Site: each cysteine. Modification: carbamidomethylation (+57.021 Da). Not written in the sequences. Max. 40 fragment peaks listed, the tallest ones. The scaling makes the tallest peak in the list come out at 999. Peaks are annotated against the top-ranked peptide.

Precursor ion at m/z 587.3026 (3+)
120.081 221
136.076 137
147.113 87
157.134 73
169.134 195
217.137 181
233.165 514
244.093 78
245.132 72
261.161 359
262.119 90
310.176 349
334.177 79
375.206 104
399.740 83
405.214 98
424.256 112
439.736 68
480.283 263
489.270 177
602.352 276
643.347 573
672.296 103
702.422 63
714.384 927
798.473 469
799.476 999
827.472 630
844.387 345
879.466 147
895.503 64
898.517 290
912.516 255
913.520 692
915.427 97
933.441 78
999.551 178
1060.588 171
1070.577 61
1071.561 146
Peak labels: {"147.113": "y1", "310.176": "y2", "480.283": "y4", "643.347": "y5", "714.384": "y6", "827.472": "y7", "898.517": "y8", "999.551": "y9", "1070.577": "y10", "245.132": "b2", "933.441": "b9", "672.296": "b6-H2O", "844.387": "b8-H2O", "915.427": "b9-H2O", "217.137": "a2", "244.093": "NE internal", "334.177": "YGI internal", "405.214": "LAYG internal", "136.076": "imm Y"}
Rank 1: LMNETTATALAYGIYK
Conf.: 99%
Other possibilities: none close
Modified residues: none
Chemical formula: C79H126N18O25S
Theoretical neutral mass: 1758.8862 Da
Error: -0.1 ppm
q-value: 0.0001
Neutral mass: 1758.886 Da

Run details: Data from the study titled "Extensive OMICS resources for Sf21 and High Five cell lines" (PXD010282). Species listed for the study: Spodoptera frugiperda and Trichoplusia ni. The sample: strain: High Five; material: cells; extract: tryptic peptides, high pH reversed-phase prefractionated; method: MaxQuant Andromeda peak list, HCD FTMS. The proteins had been digested by trypsin. Note that fragments of known charge are reported as if singly charged.